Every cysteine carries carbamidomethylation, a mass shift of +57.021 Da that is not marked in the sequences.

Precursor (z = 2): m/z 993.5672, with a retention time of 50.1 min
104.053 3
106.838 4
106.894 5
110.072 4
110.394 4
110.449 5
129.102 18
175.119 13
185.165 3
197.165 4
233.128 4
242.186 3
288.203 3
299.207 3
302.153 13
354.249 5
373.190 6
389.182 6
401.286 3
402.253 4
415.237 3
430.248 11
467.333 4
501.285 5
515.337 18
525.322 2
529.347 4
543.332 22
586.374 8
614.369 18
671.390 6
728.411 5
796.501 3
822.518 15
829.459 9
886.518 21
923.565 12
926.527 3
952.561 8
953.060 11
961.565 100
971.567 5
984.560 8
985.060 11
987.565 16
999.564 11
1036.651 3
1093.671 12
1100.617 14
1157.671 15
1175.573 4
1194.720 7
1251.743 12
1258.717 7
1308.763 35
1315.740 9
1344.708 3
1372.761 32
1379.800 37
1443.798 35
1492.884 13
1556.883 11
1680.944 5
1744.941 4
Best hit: KLGMIAGGTGITPM(+15.99)LQLIR
Confidence: very strong
Mods: oxidation on M14 | Calculated mass: 1985.1166 Da | Mass error: +1.6 ppm | Matched intensity: 87% | Bond coverage: 15 of 18 | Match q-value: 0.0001 | Source protein: NADH-cytochrome b5 reductase 1 (CYB5R1, Q9UHQ9) | Residues: 178-196 | Species: Homo sapiens | Observed mass: 1985.120 Da | Order not fixed by the main ion series: K1-L2, G10-I11, P13-M14
Peaks accounted for: 104.053 immonium M | 175.119 y1 | 242.186 b2 | 288.203 y2 | 299.207 b3 | 302.153 internal LGM | 373.190 internal GMIA | 389.182 internal M(+15.99)LQ | 401.286 y3 | 402.253 a4 | 415.237 b9++ | 430.248 b4 | 515.337 a5 | 525.322 b5-H2O | 529.347 y4 | 543.332 b5 | 586.374 a6 | 614.369 b6 | 671.390 b7 | 728.411 b8 | 822.518 y7-CH4SO | 829.459 b9 | 886.518 y7 | 923.565 y8-CH4SO | 961.565 precursor-CH4SO++ | 971.567 a11 | 984.560 precursor-H2O++ | 985.060 precursor-NH3++ | 987.565 y8 | 999.564 b11 | 1036.651 y9-CH4SO | 1093.671 y10-CH4SO | 1100.617 b12 | 1157.671 y10 | 1194.720 y11-CH4SO | 1251.743 y12-CH4SO | 1258.717 y11 | 1308.763 y13-CH4SO | 1315.740 y12 | 1344.708 b14 | 1372.761 y13 | 1379.800 y14-CH4SO | 1443.798 y14 | 1492.884 y15-CH4SO | 1556.883 y15 | 1680.944 y17-CH4SO | 1744.941 y17

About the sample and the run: Source organism: Homo sapiens. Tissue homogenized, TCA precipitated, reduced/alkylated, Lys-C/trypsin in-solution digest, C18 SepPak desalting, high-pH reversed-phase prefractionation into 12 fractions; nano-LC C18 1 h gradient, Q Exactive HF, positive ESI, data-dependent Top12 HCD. Experimental condition: material: right atrium biopsy; clinical group: mitral valve regurgitation; fraction: 6. Digestion was done with trypsin. Fragmentation mode: HCD.